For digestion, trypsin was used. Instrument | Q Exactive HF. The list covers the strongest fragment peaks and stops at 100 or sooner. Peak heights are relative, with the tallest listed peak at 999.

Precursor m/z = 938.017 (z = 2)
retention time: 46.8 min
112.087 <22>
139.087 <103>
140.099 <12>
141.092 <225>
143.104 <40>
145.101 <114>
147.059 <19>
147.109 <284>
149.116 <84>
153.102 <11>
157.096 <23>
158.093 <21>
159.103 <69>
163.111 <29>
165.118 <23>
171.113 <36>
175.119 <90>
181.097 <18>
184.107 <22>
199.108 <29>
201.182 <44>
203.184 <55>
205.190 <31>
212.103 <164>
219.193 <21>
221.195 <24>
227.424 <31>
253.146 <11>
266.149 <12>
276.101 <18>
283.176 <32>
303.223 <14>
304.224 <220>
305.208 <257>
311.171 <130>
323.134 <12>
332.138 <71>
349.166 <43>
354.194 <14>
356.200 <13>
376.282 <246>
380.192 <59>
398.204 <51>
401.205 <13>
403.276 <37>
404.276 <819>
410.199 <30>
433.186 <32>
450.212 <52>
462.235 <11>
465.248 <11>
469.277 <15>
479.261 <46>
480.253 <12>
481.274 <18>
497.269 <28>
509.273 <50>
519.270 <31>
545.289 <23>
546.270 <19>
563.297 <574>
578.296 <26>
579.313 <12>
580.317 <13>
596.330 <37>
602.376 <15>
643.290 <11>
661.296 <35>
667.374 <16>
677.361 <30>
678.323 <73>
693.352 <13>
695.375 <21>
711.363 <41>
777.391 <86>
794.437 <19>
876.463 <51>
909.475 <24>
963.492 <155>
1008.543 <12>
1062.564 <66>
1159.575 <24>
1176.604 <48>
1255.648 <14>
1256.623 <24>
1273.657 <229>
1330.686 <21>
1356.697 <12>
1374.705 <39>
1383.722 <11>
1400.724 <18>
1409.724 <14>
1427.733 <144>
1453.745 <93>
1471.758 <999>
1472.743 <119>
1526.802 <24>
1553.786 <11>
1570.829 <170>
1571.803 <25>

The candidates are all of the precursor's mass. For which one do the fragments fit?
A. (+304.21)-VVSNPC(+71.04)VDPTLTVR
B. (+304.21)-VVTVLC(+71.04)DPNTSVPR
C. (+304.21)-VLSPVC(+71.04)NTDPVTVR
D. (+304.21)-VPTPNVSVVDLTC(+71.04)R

Final answer: D, (+304.21)-VPTPNVSVVDLTC(+71.04)R.

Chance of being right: 90%
Labelled peaks: {"112.087": "immonium R-17", "158.093": "y1-17", "171.113": "internal-PT-28", "175.119": "y1", "181.097": "internal-PT-18", "184.107": "internal-PN-28", "199.108": "internal-PT", "212.103": "internal-PN", "276.101": "internal-TC(+71.04)", "311.171": "internal-PNV", "332.138": "y2-17", "349.166": "y2", "376.282": "a1", "398.204": "internal-PNVS", "401.205": "internal-SVVD", "404.276": "b1", "433.186": "y3-17", "450.212": "y3", "497.269": "internal-PNVSV", "509.273": "internal-PTPNV", "545.289": "y4-18", "546.270": "y4-17", "563.297": "y4", "602.376": "b3", "661.296": "y5-17", "678.323": "y5", "777.391": "y6", "876.463": "y7", "963.492": "y8", "1062.564": "y9", "1159.575": "y10-17", "1176.604": "y10", "1255.648": "y11-18", "1256.623": "y11-17", "1273.657": "y11", "1356.697": "y12-18", "1374.705": "y12", "1453.745": "y13-18", "1471.758": "y13"}